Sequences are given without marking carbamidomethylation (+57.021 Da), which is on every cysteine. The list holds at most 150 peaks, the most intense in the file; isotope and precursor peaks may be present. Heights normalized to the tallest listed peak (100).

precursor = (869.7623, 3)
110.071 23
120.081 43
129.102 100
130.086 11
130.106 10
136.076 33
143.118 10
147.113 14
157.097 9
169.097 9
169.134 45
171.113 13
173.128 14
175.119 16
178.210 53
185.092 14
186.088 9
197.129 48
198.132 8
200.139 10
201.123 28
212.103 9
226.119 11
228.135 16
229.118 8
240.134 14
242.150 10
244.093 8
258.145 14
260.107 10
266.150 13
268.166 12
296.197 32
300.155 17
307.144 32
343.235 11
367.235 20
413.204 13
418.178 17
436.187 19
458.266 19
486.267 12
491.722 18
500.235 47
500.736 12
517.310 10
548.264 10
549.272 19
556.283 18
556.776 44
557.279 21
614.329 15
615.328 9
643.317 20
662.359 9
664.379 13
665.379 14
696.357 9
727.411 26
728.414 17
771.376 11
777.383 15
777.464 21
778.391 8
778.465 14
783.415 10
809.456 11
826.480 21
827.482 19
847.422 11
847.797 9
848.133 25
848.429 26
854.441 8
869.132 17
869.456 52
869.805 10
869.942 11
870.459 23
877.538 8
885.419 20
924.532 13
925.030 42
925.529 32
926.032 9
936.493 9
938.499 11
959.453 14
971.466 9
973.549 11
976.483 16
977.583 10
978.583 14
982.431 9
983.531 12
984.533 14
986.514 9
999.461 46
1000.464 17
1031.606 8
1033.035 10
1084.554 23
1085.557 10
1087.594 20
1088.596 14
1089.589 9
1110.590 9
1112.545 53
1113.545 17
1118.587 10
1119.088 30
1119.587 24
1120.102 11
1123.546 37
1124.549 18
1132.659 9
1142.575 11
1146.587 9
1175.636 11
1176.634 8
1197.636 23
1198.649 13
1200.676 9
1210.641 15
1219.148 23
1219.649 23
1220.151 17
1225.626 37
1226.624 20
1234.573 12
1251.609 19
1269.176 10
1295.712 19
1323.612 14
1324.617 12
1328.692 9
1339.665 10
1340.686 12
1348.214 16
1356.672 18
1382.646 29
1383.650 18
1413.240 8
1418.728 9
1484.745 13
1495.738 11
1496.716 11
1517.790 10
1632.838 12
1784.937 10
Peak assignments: y1 147.113, y2 307.144, y3 436.187, y4 549.272, y5 662.359, y6 777.383, y8 976.483, y9 1123.546, y10 1251.609, y11 1382.646, y12 1495.738, b6 556.283, b7 643.317, b8 771.376, b9 885.419, b10 999.461, b10 2+ 500.235, b11 1112.545, b11 2+ 556.776, b12 1225.626, b13 1356.672, y1-H2O 129.102, y1-NH3 130.086, y3-H2O 418.178, y8-NH3 959.453, y10-NH3 1234.573, b2-NH3 2+ 120.081, b10-NH3 982.431, b10-NH3 2+ 491.722, b11-NH3 2+ 548.264, a7 615.328, a10 971.466, a11 1084.554, a12 1197.636, a13 1328.692, internal-GGA 186.088, internal-ADL 300.155, y1-H2O isotope 130.106, b10 2+ isotope 500.736, b11 2+ isotope 557.279, y6 isotope 778.391, b10 isotope 1000.464, a11 isotope 1085.557, b11 isotope 1113.545, y9 isotope 1124.549, a12 isotope 1198.649, b12 isotope 1226.624, y11 isotope 1383.650
Top hit: RVDGGASQNNLLMQFQADLLECK
Match probability: 99%
Other possibilities: none found
Modifications: only the fixed ones | Chemical formula: C109H179N33O37S2 | Bonds covered: 16 of 22

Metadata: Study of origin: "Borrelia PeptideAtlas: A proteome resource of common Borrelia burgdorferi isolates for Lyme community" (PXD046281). The sample under study is from Borreliella burgdorferi. Recorded for this sample: run type: fraction series; strain: B31-5A4; extract: total proteome, high pH reversed-phase fractionation; fraction: fraction 7.